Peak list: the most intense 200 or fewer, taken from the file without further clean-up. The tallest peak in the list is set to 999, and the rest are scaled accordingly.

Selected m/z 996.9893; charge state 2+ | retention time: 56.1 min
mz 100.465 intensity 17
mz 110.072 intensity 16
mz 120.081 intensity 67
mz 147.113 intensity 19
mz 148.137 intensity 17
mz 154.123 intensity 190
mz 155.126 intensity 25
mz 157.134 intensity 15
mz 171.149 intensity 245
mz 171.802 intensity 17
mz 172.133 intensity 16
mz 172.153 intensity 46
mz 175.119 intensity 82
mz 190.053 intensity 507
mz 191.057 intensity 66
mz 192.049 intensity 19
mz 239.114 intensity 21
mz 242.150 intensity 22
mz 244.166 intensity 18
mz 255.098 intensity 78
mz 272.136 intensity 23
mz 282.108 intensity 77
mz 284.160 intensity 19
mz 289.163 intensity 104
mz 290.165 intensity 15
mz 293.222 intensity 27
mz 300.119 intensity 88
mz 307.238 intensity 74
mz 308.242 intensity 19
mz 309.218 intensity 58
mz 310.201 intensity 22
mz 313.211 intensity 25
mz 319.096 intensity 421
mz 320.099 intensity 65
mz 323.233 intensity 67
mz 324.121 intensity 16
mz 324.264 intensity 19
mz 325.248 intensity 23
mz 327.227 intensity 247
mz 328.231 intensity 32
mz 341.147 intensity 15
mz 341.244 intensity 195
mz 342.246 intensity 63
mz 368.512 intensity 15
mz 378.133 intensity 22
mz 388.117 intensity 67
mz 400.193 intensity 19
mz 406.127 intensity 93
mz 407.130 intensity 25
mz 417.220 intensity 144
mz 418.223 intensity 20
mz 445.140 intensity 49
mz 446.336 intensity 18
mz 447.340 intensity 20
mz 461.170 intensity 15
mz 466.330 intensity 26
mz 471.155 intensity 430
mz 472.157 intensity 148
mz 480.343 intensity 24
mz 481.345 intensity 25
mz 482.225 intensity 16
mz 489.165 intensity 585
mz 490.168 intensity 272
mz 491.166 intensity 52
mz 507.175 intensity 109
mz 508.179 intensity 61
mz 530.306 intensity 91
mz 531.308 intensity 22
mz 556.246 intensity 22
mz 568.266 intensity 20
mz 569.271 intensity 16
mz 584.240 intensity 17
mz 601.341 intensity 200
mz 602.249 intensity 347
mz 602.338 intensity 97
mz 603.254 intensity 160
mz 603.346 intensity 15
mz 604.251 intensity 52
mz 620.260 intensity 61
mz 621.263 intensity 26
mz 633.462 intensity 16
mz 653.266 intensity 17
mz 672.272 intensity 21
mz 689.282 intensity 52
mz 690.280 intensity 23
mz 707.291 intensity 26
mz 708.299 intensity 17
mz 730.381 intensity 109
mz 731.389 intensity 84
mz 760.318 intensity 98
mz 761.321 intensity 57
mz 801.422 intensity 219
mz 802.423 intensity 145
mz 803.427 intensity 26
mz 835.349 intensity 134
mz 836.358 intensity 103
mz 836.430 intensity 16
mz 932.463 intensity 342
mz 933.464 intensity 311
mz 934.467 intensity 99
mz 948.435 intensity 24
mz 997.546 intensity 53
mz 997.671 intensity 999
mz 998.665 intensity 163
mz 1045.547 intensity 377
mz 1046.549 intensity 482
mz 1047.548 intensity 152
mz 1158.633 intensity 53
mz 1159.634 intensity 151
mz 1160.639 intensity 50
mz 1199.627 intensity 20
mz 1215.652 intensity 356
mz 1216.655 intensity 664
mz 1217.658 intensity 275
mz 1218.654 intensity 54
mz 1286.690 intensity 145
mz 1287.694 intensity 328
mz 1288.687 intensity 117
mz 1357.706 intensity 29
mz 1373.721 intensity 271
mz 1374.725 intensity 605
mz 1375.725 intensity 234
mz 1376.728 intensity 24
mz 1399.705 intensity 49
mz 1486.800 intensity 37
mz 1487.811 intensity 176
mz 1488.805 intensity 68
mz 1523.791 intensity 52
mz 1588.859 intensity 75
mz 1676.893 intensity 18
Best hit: [+42.0106]-M[+15.9949]ESTLSAGIIMAEALQNR
Confidence in the match: 99%
Mods: acetylation on the N-terminus and oxidation on M1
Chemical formula: C82H141N23O30S2
Explained intensity: 51%
Cleavages seen: 17 of 17
Protein match: Glucose-6-phosphatase 3 (G6pc3, Q6NSQ9)
Protein positions: 1-18
Organism: Mus musculus
Precursor neutral mass: 1991.964 Da
Labelled peaks: 175.119: y1, 190.053: b1, 191.057: b1+i, 242.150: int(LQ), 255.098: b2-CH4SO, 272.136: y2-NH3, 289.163: y2, 290.165: y2+i, 319.096: b2, 320.099: b2+i, 378.133: a3, 388.117: b3-H2O, 400.193: y3-NH3, 406.127: b3, 407.130: b3+i, 417.220: y3, 418.223: y3+i, 489.165: b4-H2O, 490.168: b4-H2O+i, 507.175: b4, 508.179: b4+i, 530.306: y4, 531.308: y4+i, 601.341: y5, 602.249: b5-H2O, 603.254: b5-H2O+i, 620.260: b5, 621.263: b5+i, 689.282: b6-H2O, 690.280: b6-H2O+i, 707.291: b6, 708.299: b6+i, 730.381: y6, 731.389: y6+i, 760.318: b7-H2O, 761.321: b7-H2O+i, 801.422: y7, 802.423: y7+i, 803.427: y7+2i, 835.349: b8, 836.358: b8+i, 932.463: y8, 933.464: y8+i, 934.467: y8+2i, 948.435: b9, 1045.547: y9, 1046.549: y9+i, 1047.548: y9+2i, 1158.633: y10, 1215.652: y11, 1286.690: y12, 1373.721: y13, 1486.800: y14

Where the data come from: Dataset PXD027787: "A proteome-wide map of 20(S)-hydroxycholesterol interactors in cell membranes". Sample source (organism): Mus musculus. Conditions of this sample: strain: NIH3T3; material: cell lysate; extract: biotinylated 20(S)-hydroxycholesterol probe pulldown. Digestion of the proteins employed trypsin. Peptides were fragmented with HCD.